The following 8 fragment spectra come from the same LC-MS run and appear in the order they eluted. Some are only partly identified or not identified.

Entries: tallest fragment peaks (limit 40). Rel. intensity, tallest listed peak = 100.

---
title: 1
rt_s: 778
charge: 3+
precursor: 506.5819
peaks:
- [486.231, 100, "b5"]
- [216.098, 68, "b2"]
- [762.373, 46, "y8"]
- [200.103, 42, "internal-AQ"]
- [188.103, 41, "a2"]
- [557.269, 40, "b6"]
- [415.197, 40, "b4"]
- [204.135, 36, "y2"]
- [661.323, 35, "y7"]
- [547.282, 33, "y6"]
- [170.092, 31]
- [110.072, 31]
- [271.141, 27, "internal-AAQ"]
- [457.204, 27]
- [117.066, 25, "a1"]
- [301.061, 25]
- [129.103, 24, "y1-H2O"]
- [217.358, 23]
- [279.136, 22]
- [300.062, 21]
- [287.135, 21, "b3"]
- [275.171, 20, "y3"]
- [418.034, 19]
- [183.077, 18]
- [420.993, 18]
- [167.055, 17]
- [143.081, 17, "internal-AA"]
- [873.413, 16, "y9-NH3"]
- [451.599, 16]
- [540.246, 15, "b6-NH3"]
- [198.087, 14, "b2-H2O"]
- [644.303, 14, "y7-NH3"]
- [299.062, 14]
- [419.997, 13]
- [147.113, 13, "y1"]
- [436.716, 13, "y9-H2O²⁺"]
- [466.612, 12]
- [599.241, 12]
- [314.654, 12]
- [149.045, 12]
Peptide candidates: {"[+57.0215]-SAAQAAAQTNSNAAGK": "moderate, 75%"}
Observed mass: 1516.724 Da

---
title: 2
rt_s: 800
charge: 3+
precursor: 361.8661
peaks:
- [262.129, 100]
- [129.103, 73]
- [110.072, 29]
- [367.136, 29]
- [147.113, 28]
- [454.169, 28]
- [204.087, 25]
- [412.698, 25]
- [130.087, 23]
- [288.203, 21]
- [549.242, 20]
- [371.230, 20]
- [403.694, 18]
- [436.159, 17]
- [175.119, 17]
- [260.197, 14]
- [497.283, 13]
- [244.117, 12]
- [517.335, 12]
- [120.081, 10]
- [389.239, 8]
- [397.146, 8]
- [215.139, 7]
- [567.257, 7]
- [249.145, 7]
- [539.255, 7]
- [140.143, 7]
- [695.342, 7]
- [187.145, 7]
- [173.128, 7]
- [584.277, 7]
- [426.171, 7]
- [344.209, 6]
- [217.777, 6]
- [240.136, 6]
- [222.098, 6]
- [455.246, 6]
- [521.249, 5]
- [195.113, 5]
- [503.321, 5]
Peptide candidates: not identified
Observed mass: 1082.576 Da

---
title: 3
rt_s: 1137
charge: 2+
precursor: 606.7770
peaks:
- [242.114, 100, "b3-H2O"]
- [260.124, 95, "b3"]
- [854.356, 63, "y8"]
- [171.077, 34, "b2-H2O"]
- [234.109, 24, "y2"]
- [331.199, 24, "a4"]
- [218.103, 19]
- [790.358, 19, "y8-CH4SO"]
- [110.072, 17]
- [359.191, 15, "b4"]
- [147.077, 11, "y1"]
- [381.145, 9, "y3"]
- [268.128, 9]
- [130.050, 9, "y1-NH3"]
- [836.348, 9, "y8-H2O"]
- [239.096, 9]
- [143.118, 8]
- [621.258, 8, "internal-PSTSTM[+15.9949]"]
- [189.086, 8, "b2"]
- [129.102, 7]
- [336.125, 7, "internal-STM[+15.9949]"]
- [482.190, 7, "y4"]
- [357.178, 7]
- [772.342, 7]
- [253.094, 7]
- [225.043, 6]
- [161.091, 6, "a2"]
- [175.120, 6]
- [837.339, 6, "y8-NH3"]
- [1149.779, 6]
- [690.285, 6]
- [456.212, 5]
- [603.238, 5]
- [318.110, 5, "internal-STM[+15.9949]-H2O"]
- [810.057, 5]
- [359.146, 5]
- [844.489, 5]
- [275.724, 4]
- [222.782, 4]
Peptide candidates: {"TSAVPSTSTM[+15.9949]SQ": "very high, 99%"}
Modified residues: oxidation on M10
Share of listed intensity explained: 76%
Cleavages seen: 7 of 11
Observed mass: 1211.539 Da
Cleavage: one end was not made by the enzyme

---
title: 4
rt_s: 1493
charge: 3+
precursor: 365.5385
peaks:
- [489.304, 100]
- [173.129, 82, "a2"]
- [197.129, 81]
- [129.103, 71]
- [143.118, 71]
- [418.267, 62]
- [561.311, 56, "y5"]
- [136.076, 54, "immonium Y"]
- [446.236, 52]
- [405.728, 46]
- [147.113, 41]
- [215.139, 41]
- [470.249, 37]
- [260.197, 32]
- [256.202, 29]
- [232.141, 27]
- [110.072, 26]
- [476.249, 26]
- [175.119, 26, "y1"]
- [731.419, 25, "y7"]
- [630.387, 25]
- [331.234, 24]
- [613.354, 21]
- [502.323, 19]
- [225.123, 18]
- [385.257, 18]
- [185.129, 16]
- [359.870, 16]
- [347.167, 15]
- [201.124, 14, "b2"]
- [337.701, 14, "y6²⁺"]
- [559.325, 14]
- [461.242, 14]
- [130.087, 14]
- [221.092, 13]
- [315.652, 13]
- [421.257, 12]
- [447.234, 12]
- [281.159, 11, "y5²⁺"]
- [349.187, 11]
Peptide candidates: {"SLYGLGGSK[+57.0215]R": "moderate, 70%"}
Observed mass: 1093.594 Da

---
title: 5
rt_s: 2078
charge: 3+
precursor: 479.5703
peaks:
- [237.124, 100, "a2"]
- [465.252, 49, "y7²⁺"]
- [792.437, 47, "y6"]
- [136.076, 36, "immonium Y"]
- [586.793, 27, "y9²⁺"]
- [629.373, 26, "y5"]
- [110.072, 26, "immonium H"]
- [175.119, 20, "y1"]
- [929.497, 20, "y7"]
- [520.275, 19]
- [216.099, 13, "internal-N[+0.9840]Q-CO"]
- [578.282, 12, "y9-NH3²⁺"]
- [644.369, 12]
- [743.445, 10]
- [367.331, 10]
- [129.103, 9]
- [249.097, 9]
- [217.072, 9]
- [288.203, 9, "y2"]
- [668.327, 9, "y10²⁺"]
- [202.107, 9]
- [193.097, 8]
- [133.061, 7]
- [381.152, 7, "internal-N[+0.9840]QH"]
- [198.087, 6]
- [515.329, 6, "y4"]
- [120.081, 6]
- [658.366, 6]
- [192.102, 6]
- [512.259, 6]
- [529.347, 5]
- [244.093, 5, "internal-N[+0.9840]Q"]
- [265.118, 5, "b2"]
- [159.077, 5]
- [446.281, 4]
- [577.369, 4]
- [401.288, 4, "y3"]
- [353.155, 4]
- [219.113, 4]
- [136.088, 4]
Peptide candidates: {"TYN[+0.9840]QHYNNLLR": "moderate, 70%", "TYNQ[+0.9840]HYNNLLR": "very low, 30%"}
Observed mass: 1435.689 Da

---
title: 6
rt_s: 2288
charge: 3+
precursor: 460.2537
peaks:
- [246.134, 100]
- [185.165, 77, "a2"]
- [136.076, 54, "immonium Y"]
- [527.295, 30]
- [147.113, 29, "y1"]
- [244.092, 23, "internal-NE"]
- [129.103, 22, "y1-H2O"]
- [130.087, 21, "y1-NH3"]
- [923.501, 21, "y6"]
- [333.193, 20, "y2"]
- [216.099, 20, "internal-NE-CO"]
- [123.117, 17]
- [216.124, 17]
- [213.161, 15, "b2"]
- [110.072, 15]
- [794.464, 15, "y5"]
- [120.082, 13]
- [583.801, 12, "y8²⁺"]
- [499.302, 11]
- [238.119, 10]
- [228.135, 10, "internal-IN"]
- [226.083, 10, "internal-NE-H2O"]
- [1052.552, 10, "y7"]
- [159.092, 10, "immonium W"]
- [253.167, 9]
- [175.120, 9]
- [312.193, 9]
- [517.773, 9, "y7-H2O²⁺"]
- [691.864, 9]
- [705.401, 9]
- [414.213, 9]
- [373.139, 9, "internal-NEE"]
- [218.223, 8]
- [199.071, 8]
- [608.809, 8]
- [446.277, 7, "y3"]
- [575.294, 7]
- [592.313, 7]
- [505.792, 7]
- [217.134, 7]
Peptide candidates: {"VINEEYK[+57.0215]IWK": "moderate, 70%"}
Observed mass: 1377.739 Da

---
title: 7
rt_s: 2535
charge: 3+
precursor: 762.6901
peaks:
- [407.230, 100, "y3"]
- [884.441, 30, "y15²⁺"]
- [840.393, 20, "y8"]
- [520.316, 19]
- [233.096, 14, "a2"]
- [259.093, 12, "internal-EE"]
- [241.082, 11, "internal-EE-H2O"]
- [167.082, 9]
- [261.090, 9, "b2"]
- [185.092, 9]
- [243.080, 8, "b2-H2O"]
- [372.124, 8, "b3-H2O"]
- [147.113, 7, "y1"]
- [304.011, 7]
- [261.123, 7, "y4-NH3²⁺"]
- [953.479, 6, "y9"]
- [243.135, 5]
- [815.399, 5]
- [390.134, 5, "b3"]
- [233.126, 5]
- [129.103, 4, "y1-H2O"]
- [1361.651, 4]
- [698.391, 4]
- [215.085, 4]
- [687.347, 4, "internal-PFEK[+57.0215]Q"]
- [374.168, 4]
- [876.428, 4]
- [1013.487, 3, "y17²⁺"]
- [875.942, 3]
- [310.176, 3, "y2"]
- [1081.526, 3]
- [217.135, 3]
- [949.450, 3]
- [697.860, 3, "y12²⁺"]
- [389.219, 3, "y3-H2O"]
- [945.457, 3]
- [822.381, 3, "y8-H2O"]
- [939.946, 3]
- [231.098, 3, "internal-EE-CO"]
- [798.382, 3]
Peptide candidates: {"EMEEPFEK[+57.0215]QQIGSSAMPYK": "moderate, 70%"}
Observed mass: 2285.048 Da

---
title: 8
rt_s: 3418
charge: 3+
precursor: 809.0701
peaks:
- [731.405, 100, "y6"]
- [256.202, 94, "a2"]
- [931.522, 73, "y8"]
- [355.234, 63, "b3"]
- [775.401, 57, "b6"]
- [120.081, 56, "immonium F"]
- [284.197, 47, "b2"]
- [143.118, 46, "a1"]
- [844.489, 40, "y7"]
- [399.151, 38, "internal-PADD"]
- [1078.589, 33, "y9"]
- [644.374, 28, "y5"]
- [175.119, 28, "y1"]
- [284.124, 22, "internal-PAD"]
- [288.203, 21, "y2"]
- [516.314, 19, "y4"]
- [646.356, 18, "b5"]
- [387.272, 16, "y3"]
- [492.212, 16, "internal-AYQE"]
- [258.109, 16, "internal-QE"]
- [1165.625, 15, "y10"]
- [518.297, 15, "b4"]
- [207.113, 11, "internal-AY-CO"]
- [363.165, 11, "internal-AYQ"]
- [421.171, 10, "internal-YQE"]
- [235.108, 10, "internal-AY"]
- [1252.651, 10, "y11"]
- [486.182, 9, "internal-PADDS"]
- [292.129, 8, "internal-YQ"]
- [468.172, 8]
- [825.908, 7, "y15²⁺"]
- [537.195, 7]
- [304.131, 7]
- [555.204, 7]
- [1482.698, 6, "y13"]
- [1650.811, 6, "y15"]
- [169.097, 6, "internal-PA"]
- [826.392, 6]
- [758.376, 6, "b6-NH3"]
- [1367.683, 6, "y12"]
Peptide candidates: {"[+57.0215]-LIAYQEPADDSSFSLSQEVLR": "moderate, 70%"}
Observed mass: 2424.188 Da

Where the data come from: Biological source: Homo sapiens. The proteins underwent trypsin digestion. The mass spectrometer used was Q Exactive, with HCD as the fragmentation method.